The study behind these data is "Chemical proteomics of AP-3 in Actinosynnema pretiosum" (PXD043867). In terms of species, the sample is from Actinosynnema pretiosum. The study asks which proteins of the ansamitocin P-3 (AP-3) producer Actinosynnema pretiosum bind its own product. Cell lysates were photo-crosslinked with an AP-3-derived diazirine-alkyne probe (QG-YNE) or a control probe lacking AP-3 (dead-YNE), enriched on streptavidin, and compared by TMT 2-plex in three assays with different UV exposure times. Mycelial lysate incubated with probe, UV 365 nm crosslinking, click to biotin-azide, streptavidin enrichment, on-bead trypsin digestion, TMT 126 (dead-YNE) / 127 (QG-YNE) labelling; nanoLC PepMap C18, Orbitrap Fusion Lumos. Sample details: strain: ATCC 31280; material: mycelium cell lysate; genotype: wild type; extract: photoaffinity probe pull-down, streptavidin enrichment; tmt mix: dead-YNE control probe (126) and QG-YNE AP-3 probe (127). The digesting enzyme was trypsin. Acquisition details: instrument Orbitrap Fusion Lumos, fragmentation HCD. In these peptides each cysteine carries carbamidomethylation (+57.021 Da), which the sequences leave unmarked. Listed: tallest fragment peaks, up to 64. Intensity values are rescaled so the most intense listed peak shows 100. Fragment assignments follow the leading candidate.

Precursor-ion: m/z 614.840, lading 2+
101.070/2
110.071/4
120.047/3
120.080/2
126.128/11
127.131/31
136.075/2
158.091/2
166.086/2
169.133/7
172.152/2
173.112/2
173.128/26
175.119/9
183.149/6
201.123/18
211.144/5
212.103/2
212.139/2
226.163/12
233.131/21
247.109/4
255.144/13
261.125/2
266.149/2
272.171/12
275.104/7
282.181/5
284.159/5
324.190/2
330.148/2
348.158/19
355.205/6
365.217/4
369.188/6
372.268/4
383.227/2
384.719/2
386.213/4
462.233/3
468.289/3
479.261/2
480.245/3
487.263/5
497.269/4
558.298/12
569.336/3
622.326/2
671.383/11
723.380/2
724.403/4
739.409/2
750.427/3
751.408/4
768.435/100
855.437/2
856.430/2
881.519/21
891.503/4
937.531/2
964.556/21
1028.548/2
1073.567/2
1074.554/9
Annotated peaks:
175.119: y(1) +R
272.171: y(2) +P
386.213: y(3) +N
487.263: y(4) +T
768.435: y(7) +PLA
384.719: y(7)++
881.519: y(8) +L
1028.548: y(9) +M(ox)
201.123: b(2) +TV
348.158: b(3) +M(ox)
558.298: b(5) +LP
671.383: b(6) +L
158.091: y(1)-NH3
255.144: y(2)-NH3
369.188: y(3)-NH3
750.427: y(7)-H2O
751.408: y(7)-NH3
964.556: y(9)-CH4SO
284.159: b(3)-CH4SO
330.148: b(3)-H2O
724.403: b(7)-H2O
173.128: a(2)
183.149: internal LP-CO
211.144: internal LP
212.103: internal NP
233.131: internal M(ox)L-CO
247.109: internal VM(ox)
261.125: internal M(ox)L
282.181: internal PLA
383.227: internal PLAT
497.269: internal PLATN
Shortlist:
1) TVM(ox)LPLATNPR (confident)
Mods: oxidation on M3 | Monoisotopic mass: 1227.6645 Da | Backbone bonds with an ion: 9 of 10 | Taxon: Actinosynnema pretiosum | Residues the ladder does not order: T1-V2